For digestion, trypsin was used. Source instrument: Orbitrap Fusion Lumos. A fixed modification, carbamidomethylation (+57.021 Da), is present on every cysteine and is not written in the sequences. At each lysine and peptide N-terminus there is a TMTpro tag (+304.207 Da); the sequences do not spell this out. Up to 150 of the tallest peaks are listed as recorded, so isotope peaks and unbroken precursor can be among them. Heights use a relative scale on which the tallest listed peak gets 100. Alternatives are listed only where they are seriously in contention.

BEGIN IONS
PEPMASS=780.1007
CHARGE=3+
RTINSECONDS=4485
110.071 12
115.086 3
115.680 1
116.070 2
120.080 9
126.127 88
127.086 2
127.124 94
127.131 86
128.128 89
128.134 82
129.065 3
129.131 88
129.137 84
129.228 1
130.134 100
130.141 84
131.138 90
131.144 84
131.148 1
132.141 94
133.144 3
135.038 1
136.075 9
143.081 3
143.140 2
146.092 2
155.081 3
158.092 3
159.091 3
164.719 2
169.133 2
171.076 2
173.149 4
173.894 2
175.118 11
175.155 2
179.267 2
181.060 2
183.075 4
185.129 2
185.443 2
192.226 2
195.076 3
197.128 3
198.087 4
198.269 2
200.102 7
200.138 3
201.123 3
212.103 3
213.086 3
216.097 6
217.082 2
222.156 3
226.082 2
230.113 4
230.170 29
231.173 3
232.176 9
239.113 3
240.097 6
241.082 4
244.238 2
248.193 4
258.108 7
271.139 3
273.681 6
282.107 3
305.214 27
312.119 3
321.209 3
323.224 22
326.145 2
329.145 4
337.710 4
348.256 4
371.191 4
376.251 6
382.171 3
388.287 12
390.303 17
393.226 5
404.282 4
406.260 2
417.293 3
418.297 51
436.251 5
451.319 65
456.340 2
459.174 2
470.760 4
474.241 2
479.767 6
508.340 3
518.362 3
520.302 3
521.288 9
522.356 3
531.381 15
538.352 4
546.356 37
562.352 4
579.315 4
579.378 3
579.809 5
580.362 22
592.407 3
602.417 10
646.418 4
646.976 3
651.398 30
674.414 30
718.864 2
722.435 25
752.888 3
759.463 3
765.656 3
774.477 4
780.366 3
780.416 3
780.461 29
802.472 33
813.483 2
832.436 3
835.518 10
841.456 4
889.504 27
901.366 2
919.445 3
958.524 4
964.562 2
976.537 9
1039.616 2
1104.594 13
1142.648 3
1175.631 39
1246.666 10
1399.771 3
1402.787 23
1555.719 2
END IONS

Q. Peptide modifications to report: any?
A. No modifications to list.

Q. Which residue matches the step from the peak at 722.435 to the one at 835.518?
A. The two peaks differ by 113.083; this matches leucine or isoleucine (L/I), residue mass 113.084.

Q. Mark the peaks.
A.
451.32 → y_1 +K
580.36 → y_2 +E
651.40 → y_3 +A
722.44 → y_4 +A
835.52 → y_5 +L
964.56 → y_6 +E
418.30 → b_1 +L
546.36 → b_2 +Q
674.41 → b_3 +Q
802.47 → b_4 +Q
889.50 → b_5 +S
976.54 → b_6 +S
1104.59 → b_7 +Q
1175.63 → b_8 +A
1246.67 → b_9 +A
562.35 → y_2-H2O
958.52 → b_6-H2O
390.30 → a_1
518.36 → a_2
646.42 → a_3
774.48 → a_4
115.09 → internal AA-CO
143.08 → internal AA
185.13 → internal LA
198.09 → internal QS-H2O
200.10 → internal QA
216.10 → internal QS
230.11 → internal QE-CO
240.10 → internal QE-H2O
258.11 → internal QE
271.14 → internal QAA
329.15 → internal AQE
371.19 → internal QEL
305.21 → whole tag
126.13 → tag reporter
127.12 → tag reporter
127.13 → tag reporter
128.13 → tag reporter
128.13 → tag reporter
129.13 → tag reporter
129.14 → tag reporter
130.13 → tag reporter
130.14 → tag reporter
131.14 → tag reporter
131.14 → tag reporter
131.15 → tag reporter
132.14 → tag reporter
133.14 → tag reporter

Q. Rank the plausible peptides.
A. LQQQSSQAAQELAAEK
ID confidence: 99%

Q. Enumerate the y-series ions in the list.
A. y1, y2, y3, y4, y5 and y6.

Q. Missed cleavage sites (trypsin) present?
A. There are none.